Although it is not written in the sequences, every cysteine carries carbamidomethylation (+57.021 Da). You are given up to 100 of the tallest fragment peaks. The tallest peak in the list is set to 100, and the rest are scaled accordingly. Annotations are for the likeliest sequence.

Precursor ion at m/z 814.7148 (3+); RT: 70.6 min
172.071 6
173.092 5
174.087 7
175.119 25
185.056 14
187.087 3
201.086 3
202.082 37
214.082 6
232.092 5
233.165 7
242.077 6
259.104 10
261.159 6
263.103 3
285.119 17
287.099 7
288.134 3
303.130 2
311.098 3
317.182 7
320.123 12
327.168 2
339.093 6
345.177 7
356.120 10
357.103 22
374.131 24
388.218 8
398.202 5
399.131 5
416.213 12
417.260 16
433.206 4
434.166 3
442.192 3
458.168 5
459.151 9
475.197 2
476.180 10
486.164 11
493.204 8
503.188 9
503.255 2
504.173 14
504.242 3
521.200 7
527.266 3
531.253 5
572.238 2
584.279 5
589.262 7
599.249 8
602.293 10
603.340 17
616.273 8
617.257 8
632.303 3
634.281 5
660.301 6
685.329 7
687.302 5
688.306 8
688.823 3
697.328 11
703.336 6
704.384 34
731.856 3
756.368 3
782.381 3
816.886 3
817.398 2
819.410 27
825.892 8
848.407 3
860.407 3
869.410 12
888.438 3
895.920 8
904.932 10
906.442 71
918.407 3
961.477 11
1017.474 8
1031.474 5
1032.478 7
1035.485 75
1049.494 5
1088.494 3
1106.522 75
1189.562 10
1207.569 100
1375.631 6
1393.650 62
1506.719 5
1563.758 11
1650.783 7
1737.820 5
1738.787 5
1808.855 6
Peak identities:
175.119: y1 +R
417.260: y2 +K[+114.0429]
603.340: y3 +W
704.384: y4 +T
819.410: y5 +D
906.442: y6 +S
1035.485: y7 +E
1106.522: y8 +A
1207.569: y9 +T
1393.650: y10 +W
697.328: y10++
1563.758: y12 +GL
782.381: y12++
1650.783: y13 +S
825.892: y13++
1737.820: y14 +S
869.410: y14++
1808.855: y15 +A
904.932: y15++
961.477: y16++ +L
202.082: b2 +SN
259.104: b3 +G
374.131: b4 +D
521.200: b5 +F
634.281: b6 +L
1049.494: b11
888.438: y6-H2O
1017.474: y7-H2O
1189.562: y9-H2O
1375.631: y10-H2O
816.886: y13-H2O++
860.407: y14-H2O++
895.920: y15-H2O++
185.056: b2-NH3
242.077: b3-NH3
356.120: b4-H2O
357.103: b4-NH3
503.188: b5-H2O
504.173: b5-NH3
616.273: b6-H2O
617.257: b6-NH3
1031.474: b11-H2O
174.087: a2
493.204: a5
172.071: NG internal
173.092: TA internal
201.086: AE internal
214.082: SSG-H2O internal
232.092: SSG internal
233.165: FL-CO internal
261.159: FL internal
263.103: DF internal
287.099: NGD internal
288.134: WT internal
303.130: ASSG internal
320.123: GDF internal
345.177: SSGL internal
433.206: GDFL internal
434.166: NGDF internal
Proposed peptide: SNGDFLASSGLWTAESDTWK[+114.0429]R
Certainty: 99%
Molecular formula: C106H156N30O37 | Error: -0.9 ppm | Backbone bonds with an ion: 18 of 20 | Protein's organism: Mus musculus

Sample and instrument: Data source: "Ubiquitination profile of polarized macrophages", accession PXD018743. The sample under study is from Mus musculus. Sample details: material: macrophages; treatment: vehicle (PBS); extract: K-ε-GG ubiquitin remnant peptide enrichment. The protein sample was treated with trypsin for digestion. Data were collected with HCD fragmentation on Q Exactive.